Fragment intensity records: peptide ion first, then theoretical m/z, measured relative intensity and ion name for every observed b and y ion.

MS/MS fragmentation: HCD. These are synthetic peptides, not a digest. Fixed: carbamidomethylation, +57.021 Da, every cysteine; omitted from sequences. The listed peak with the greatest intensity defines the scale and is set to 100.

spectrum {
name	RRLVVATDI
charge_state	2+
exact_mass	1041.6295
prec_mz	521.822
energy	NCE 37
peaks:
    m/z:132.1019 relInt:9 ann:y(1)
    m/z:247.1288 relInt:15 ann:y(2)
    m/z:263.1846 relInt:6 ann:b(4) 2+
    m/z:312.7188 relInt:10 ann:b(5) 2+
    m/z:313.2095 relInt:3 ann:b(2)
    m/z:348.1765 relInt:2 ann:y(3)
    m/z:348.2374 relInt:11 ann:b(6) 2+
    m/z:398.7612 relInt:11 ann:b(7) 2+
    m/z:443.7715 relInt:1 ann:y(8) 2+
    m/z:456.2747 relInt:100 ann:b(8) 2+
    m/z:525.3620 relInt:3 ann:b(4)
    m/z:624.4304 relInt:3 ann:b(5)
    m/z:695.4675 relInt:4 ann:b(6)
    m/z:796.5152 relInt:1 ann:b(7)
    m/z:886.5356 relInt:1 ann:y(8)
    m/z:911.5421 relInt:2 ann:b(8)
}

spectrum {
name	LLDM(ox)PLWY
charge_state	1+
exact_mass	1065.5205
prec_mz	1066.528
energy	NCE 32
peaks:
    m/z:342.2024 relInt:100 ann:b(3)
    m/z:368.1605 relInt:71 ann:y(2)
    m/z:489.2378 relInt:78 ann:b(4)
    m/z:578.2973 relInt:80 ann:y(4)
    m/z:586.2905 relInt:39 ann:b(5)
    m/z:699.3746 relInt:27 ann:b(6)
}

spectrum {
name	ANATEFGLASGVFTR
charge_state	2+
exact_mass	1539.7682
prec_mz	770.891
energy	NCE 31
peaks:
    m/z:175.1190 relInt:10 ann:y(1)
    m/z:186.0873 relInt:56 ann:b(2)
    m/z:257.1244 relInt:28 ann:b(3)
    m/z:276.1666 relInt:7 ann:y(2)
    m/z:358.1721 relInt:9 ann:b(4)
    m/z:423.2350 relInt:18 ann:y(3)
    m/z:487.2147 relInt:7 ann:b(5)
    m/z:522.3035 relInt:4 ann:y(4)
    m/z:527.7877 relInt:1 ann:y(10) 2+
    m/z:579.3250 relInt:22 ann:y(5)
    m/z:592.3090 relInt:1 ann:y(11) 2+
    m/z:634.2831 relInt:3 ann:b(6)
    m/z:666.3569 relInt:47 ann:y(6)
    m/z:691.3046 relInt:3 ann:b(7)
    m/z:737.3940 relInt:68 ann:y(7)
    m/z:804.3887 relInt:2 ann:b(8)
    m/z:850.4781 relInt:24 ann:y(8)
    m/z:875.4258 relInt:1 ann:b(9)
    m/z:907.4996 relInt:100 ann:y(9)
    m/z:1054.5680 relInt:86 ann:y(10)
    m/z:1183.6106 relInt:37 ann:y(11)
    m/z:1284.6583 relInt:23 ann:y(12)
    m/z:1355.6954 relInt:8 ann:y(13)
}

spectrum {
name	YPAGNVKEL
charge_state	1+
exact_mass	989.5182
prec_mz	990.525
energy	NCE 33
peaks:
    m/z:261.1234 relInt:36 ann:b(2)
    m/z:389.2395 relInt:56 ann:y(3)
    m/z:503.2249 relInt:70 ann:b(5)
    m/z:602.2933 relInt:100 ann:b(6)
    m/z:730.3882 relInt:72 ann:b(7)
    m/z:827.4622 relInt:39 ann:y(8)
    m/z:859.4308 relInt:51 ann:b(8)
}

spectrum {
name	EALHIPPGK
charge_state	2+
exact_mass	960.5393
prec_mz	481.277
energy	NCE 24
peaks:
    m/z:147.1128 relInt:10 ann:y(1)
    m/z:201.0870 relInt:11 ann:b(2)
    m/z:204.1343 relInt:8 ann:y(2)
    m/z:226.1186 relInt:1 ann:b(4) 2+
    m/z:301.1870 relInt:11 ann:y(3)
    m/z:314.1711 relInt:2 ann:b(3)
    m/z:324.6950 relInt:22 ann:y(6) 2+
    m/z:381.2371 relInt:22 ann:y(7) 2+
    m/z:398.2398 relInt:100 ann:y(4)
    m/z:416.7556 relInt:10 ann:y(8) 2+
    m/z:451.2299 relInt:23 ann:b(4)
    m/z:511.3239 relInt:21 ann:y(5)
    m/z:564.3140 relInt:44 ann:b(5)
    m/z:648.3828 relInt:18 ann:y(6)
    m/z:661.3668 relInt:6 ann:b(6)
    m/z:761.4669 relInt:7 ann:y(7)
    m/z:815.4410 relInt:6 ann:b(8)
}

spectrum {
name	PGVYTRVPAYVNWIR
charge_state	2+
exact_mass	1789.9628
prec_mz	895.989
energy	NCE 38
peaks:
    m/z:155.0815 relInt:66 ann:b(2)
    m/z:175.1190 relInt:95 ann:y(1)
    m/z:254.1499 relInt:59 ann:b(3)
    m/z:288.2030 relInt:14 ann:y(2)
    m/z:552.7955 relInt:12 ann:b(10) 2+
    m/z:674.3621 relInt:23 ann:b(6)
    m/z:1018.5469 relInt:100 ann:y(8)
    m/z:1104.5836 relInt:18 ann:b(10)
    m/z:1117.6152 relInt:50 ann:y(9)
    m/z:1317.6949 relInt:36 ann:b(12)
}

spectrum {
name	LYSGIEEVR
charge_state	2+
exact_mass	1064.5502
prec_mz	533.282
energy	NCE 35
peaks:
    m/z:175.1190 relInt:27 ann:y(1)
    m/z:274.1874 relInt:14 ann:y(2)
    m/z:277.1547 relInt:17 ann:b(2)
    m/z:403.2299 relInt:6 ann:y(3)
    m/z:532.2725 relInt:18 ann:y(4)
    m/z:645.3566 relInt:6 ann:y(5)
    m/z:663.3348 relInt:3 ann:b(6)
    m/z:702.3781 relInt:21 ann:y(6)
    m/z:789.4101 relInt:100 ann:y(7)
    m/z:952.4734 relInt:16 ann:y(8)
}

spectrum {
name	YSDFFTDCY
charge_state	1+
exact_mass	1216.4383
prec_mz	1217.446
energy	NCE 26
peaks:
    m/z:251.1026 relInt:11 ann:b(2)
    m/z:342.1118 relInt:100 ann:y(2)
    m/z:366.1296 relInt:60 ann:b(3)
    m/z:457.1388 relInt:31 ann:y(3)
    m/z:513.1980 relInt:71 ann:b(4)
    m/z:558.1865 relInt:75 ann:y(4)
    m/z:660.2664 relInt:81 ann:b(5)
    m/z:705.2549 relInt:98 ann:y(5)
    m/z:761.3141 relInt:51 ann:b(6)
    m/z:852.3232 relInt:30 ann:y(6)
    m/z:876.3410 relInt:90 ann:b(7)
    m/z:967.3502 relInt:8 ann:y(7)
    m/z:1036.3717 relInt:55 ann:b(8)
    m/z:1054.3822 relInt:5 ann:y(8)
}

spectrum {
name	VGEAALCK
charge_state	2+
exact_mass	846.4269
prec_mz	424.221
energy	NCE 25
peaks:
    m/z:147.1128 relInt:4 ann:y(1)
    m/z:157.0972 relInt:30 ann:b(2)
    m/z:246.1360 relInt:2 ann:y(4) 2+
    m/z:281.6545 relInt:1 ann:y(5) 2+
    m/z:286.1397 relInt:11 ann:b(3)
    m/z:307.1435 relInt:21 ann:y(2)
    m/z:346.1758 relInt:1 ann:y(6) 2+
    m/z:357.1768 relInt:4 ann:b(4)
    m/z:374.6866 relInt:1 ann:y(7) 2+
    m/z:420.2275 relInt:13 ann:y(3)
    m/z:428.2140 relInt:2 ann:b(5)
    m/z:491.2646 relInt:21 ann:y(4)
    m/z:541.2980 relInt:1 ann:b(6)
    m/z:562.3018 relInt:36 ann:y(5)
    m/z:691.3444 relInt:31 ann:y(6)
    m/z:701.3287 relInt:1 ann:b(7)
    m/z:748.3658 relInt:100 ann:y(7)
}

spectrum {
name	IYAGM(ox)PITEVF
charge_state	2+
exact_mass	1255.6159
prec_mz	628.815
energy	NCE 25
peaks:
    m/z:166.0863 relInt:100 ann:y(1)
    m/z:265.1547 relInt:27 ann:y(2)
    m/z:277.1547 relInt:11 ann:b(2)
    m/z:552.2487 relInt:18 ann:b(5)
    m/z:705.3818 relInt:11 ann:y(6)
    m/z:762.3855 relInt:16 ann:b(7)
    m/z:863.4332 relInt:7 ann:b(8)
    m/z:980.4758 relInt:6 ann:y(9)
    m/z:992.4758 relInt:57 ann:b(9)
    m/z:1091.5442 relInt:24 ann:b(10)
}

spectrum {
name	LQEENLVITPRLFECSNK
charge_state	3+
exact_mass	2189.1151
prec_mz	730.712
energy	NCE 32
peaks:
    m/z:147.1128 relInt:11 ann:y(1)
    m/z:242.1499 relInt:73 ann:b(2)
    m/z:261.1557 relInt:11 ann:y(2)
    m/z:348.1878 relInt:8 ann:y(3)
    m/z:371.1925 relInt:15 ann:b(3)
    m/z:500.2351 relInt:2 ann:b(4)
    m/z:508.2184 relInt:13 ann:y(4)
    m/z:575.7873 relInt:9 ann:y(9) 2+
    m/z:614.2780 relInt:3 ann:b(5)
    m/z:626.3112 relInt:33 ann:y(10) 2+
    m/z:637.2610 relInt:4 ann:y(5)
    m/z:682.8532 relInt:45 ann:y(11) 2+
    m/z:727.3621 relInt:4 ann:b(6)
    m/z:732.3874 relInt:61 ann:y(12) 2+
    m/z:784.3294 relInt:1 ann:y(6)
    m/z:788.9294 relInt:23 ann:y(13) 2+
    m/z:826.4305 relInt:1 ann:b(7)
    m/z:845.9509 relInt:31 ann:y(14) 2+
    m/z:910.4722 relInt:37 ann:y(15) 2+
    m/z:974.9935 relInt:100 ann:y(16) 2+
    m/z:1022.5120 relInt:6 ann:b(17) 2+
    m/z:1039.0228 relInt:4 ann:y(17) 2+
    m/z:1150.5674 relInt:18 ann:y(9)
    m/z:1251.6150 relInt:22 ann:y(10)
    m/z:1364.6991 relInt:20 ann:y(11)
    m/z:1463.7675 relInt:8 ann:y(12)
}